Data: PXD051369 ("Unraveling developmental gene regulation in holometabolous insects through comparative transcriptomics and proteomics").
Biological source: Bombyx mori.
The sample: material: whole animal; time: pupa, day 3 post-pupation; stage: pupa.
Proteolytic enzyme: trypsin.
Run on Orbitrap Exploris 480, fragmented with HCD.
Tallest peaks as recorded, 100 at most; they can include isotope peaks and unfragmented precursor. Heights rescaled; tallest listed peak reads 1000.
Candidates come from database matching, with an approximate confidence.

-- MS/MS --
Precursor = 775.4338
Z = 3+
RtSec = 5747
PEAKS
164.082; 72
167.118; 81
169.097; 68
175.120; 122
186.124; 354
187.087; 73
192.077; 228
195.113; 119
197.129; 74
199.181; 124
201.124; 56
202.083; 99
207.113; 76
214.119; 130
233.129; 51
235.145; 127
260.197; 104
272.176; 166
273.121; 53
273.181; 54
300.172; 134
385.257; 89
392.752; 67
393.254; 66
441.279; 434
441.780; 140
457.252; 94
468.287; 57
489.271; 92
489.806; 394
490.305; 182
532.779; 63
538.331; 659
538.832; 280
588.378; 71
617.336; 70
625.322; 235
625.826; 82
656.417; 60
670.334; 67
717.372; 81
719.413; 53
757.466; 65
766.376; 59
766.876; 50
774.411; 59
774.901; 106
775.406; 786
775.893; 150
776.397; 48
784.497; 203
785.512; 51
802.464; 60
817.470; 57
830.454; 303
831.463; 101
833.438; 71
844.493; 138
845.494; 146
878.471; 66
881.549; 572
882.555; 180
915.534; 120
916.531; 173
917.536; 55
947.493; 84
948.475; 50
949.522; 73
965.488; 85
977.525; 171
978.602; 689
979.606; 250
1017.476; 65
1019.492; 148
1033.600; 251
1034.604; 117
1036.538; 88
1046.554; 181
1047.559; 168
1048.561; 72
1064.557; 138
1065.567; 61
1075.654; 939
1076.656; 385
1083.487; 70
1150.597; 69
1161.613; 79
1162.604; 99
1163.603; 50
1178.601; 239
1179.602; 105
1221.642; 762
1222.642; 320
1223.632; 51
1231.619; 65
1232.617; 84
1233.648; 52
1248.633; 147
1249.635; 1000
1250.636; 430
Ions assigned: y2 at 260.197, y6 at 588.378, y8 at 784.497, y8^2 at 392.752, y9 at 881.549, y9^2 at 441.279, y10 at 978.602, y10^2 at 489.806, y11 at 1075.654, y11^2 at 538.331, b2 at 214.119, b4 at 457.252, b6 at 717.372, b7 at 830.454, b8 at 977.525, b9 at 1064.557, b9^2 at 532.779, b10 at 1178.601, b11 at 1249.635, b11^2 at 625.322, y4-NH3^2 at 201.124, b9-H2O at 1046.554, b11-H2O at 1231.619, b11-NH3 at 1232.617, a2 at 186.124, a7 at 802.464, a11 at 1221.642, int PP-CO at 167.118, int AP at 169.097, int PP at 195.113, int PV at 197.129, int SN at 202.083, int SNA at 273.121, int PPVV at 393.254, int PPPVV at 490.305, y9^2+i at 441.780, y11^2+i at 538.832, b11^2+i at 625.826, b7+i at 831.463, y9+i at 882.555, y10+i at 979.606, b9-H2O+i at 1047.559, b9-H2O+2i at 1048.561, b9+i at 1065.567, y11+i at 1076.656, b10+i at 1179.602, a11+i at 1222.642, b11+i at 1250.636
Ranked matches:
  NVSRPYLFSNAPPPPVVAASLK, 99%
Calculated mass: 2323.2689 Da
Precursor mass error: +4.6 ppm
Matched intensity: 68%
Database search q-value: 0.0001
Protein match: Aminotransferase class I/classII large domain-containing protein (A0A8R2DNV7)
Organism: Bombyx mori
Neutral mass: 2323.280 Da
Probably mixed in: LWSDMASTGTLPLR [z=2] - y1 at 175.120, b2 at 300.172, y3 at 385.257, y8 at 844.493, y9 at 915.534, y12 at 1248.633